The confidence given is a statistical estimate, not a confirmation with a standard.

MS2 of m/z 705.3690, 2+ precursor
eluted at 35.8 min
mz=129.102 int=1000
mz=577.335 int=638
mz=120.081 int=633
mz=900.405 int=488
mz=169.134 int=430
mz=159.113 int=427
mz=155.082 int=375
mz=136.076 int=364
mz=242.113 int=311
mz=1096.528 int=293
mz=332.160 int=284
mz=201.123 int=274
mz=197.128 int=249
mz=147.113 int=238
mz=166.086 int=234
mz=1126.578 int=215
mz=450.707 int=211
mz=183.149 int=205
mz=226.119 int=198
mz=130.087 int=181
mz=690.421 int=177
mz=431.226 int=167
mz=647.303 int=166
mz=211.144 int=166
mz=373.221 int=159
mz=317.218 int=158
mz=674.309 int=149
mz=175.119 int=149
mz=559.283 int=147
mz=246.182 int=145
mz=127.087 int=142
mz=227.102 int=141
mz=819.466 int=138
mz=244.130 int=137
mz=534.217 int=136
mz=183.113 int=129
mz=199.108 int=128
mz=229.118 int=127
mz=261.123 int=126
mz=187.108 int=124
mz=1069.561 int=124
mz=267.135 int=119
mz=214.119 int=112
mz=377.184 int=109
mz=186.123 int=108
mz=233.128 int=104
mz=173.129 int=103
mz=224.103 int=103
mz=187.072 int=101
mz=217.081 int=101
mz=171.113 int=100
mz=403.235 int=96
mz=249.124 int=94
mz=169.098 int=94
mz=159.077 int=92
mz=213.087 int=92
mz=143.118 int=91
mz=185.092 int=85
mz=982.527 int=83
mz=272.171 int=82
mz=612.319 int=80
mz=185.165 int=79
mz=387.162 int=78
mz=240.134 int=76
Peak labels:
  129.10 y1-H2O
  130.09 y1-NH3
  136.08 imm Y
  147.11 y1
  159.11 a2
  169.10 b2-H2O
  187.11 b2
  224.10 internal PGS-H2O
  242.11 internal PGS
  246.18 y2
  317.22 y3
  332.16 internal PYA
  534.22 internal PGSYE
  577.34 y5
  612.32 y11^2+
  647.30 internal PGSYEL
  690.42 y6
  819.47 y7
  982.53 y8
  1069.56 y9
  1126.58 y10
Match: SVPGSYELPYAVK - 99%
Calculated monoisotopic mass: 1408.7238 Da | Mass error: -0.3 ppm | Matched intensity: 42% | Cleavages seen: 10 of 12 | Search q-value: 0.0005 | Termini: one end was not made by the enzyme

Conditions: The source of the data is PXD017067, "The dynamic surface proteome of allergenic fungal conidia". Digestion protease: trypsin. Note that the instrument was Q Exactive.